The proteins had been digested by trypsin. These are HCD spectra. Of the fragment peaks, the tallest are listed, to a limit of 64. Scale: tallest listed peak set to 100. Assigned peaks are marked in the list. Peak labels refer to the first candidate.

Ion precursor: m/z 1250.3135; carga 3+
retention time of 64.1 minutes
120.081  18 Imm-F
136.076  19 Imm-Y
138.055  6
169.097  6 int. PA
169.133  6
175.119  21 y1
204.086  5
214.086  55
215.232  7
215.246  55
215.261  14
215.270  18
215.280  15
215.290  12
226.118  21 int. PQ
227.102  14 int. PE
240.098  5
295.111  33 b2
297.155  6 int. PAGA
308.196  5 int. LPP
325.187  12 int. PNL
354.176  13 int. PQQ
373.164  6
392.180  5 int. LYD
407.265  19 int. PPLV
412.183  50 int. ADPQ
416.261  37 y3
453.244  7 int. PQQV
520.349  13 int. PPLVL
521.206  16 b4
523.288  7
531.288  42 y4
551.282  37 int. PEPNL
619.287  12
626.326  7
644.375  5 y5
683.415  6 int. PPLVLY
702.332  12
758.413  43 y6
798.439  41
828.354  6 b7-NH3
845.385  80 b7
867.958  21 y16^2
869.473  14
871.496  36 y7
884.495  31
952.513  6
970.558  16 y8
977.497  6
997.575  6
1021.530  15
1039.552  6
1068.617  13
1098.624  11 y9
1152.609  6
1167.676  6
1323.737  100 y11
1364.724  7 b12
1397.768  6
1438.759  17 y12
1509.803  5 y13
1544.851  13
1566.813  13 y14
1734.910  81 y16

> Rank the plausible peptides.
FM[Oxidation]PEPNLPPLVLYDATSLPAGADPQQVINIDQIR (prob. 0.99)

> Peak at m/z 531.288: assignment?
m/z 531.288 represents y4, namely the last 4 residues (DQIR), charge 1+.

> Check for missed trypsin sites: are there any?
The peptide contains none.

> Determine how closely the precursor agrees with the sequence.
Expected m/z 1250.3133; deviation +0.1 ppm.